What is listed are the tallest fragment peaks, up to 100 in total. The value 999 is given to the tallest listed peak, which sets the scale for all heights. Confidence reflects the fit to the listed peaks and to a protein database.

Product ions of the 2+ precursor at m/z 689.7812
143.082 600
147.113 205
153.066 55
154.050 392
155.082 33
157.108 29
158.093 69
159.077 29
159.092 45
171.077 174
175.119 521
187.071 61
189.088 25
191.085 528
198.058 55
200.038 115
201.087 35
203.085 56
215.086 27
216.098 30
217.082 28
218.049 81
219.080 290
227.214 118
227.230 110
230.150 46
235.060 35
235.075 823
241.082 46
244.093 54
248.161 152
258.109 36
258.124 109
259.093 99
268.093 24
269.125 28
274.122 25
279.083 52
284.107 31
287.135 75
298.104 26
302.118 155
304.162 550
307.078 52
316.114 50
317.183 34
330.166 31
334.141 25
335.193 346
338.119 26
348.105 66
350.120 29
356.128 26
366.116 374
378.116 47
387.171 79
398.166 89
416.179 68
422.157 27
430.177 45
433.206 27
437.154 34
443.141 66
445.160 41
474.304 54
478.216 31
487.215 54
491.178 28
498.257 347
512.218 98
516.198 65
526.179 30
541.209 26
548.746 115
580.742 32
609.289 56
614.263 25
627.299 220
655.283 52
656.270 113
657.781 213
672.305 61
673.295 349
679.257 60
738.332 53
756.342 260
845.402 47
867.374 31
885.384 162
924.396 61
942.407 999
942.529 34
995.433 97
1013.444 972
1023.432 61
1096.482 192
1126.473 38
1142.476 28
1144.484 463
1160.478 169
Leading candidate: SM(ox)MAGEEEYSTK
Assignment confidence: likely, 80%
Alternative assignments: SMM(ox)AGEEEYSTK (unlikely, 15%)
Protein's organism: Danio rerio
What each peak is, taking the likeliest candidate: 147.113 (y1), 159.077 (internal GE-CO), 171.077 (b2-CH4SO), 187.071 (internal GE), 189.088 (internal ST), 203.085 (internal MA), 230.150 (y2-H2O), 235.075 (b2), 241.082 (internal EE-H2O), 248.161 (y2), 258.109 (internal AGE), 259.093 (internal EE), 279.083 (internal M(ox)M), 298.104 (internal GEE-H2O), 302.118 (b3-CH4SO), 316.114 (internal GEE), 317.183 (y3-H2O), 335.193 (y3), 338.119 (a3), 348.105 (b3-H2O), 350.120 (internal M(ox)MA), 366.116 (b3), 422.157 (internal EEY), 430.177 (b5-CH4SO), 437.154 (b4), 445.160 (internal GEEE), 498.257 (y4), 609.289 (y5-H2O), 627.299 (y5), 657.781 (precursor-CH4SO²⁺), 738.332 (y6-H2O), 756.342 (y6), 867.374 (y7-H2O), 885.384 (y7), 924.396 (y8-H2O), 942.407 (y8), 995.433 (y9-H2O), 1013.444 (y9), 1126.473 (y10-H2O), 1144.484 (y10)

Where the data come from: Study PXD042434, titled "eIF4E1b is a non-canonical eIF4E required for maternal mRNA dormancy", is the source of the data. The biological material was derived from Danio rerio. Protease: trypsin. Fragmentation method: HCD.